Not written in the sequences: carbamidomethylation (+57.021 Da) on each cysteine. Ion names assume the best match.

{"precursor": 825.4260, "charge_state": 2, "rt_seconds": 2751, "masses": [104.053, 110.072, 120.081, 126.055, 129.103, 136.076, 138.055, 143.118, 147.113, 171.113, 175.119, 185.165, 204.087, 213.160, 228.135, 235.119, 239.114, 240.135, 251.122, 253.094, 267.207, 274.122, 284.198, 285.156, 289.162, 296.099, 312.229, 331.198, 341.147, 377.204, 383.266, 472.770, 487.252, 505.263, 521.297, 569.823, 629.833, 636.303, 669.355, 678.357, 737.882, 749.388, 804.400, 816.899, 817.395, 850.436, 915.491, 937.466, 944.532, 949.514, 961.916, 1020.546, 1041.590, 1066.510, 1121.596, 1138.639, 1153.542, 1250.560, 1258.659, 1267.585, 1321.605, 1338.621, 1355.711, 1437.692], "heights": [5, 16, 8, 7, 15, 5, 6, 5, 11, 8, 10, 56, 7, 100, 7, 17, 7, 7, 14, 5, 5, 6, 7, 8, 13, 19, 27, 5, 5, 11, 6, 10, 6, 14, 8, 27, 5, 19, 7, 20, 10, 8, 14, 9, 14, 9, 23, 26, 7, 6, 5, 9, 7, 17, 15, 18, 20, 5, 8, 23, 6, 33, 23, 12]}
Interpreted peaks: 213.160 [b2] | 185.165 [a2] | 1338.621 [y12] | 312.229 [b3] | 937.466 [y8] | 1267.585 [y11] | 1153.542 [y10] | 636.303 [y5] | 1066.510 [y9] | 129.103 [y1-H2O] | 505.263 [y4] | 1437.692 [y13] | 377.204 [y3] | 147.113 [y1] | 850.436 [y7] | 171.113 [internal-VA] | 749.388 [y6] | 285.156 [internal-VAN] | 284.198 [internal-LVA] | 1321.605 [y12-NH3] | 383.266 [b4] | 487.252 [y4-H2O] | 1250.560 [y11-NH3] | 143.118 [internal-VA-CO] | 104.053 [imm M]
Peptide call: VLVANSESTLMQTEK
Reliability: almost certain
Monoisotopic mass: 1648.8342 Da
Matched intensity: 52%
Source protein: Mitofusin-2 (MFN2, O95140)
Protein positions: 224-238
Precursor neutral mass: 1648.837 Da

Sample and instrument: The material is from Homo sapiens. The sample: material: kidney tissue; method: LC-MS/MS, Q Exactive HF. How were the ions fragmented? By HCD.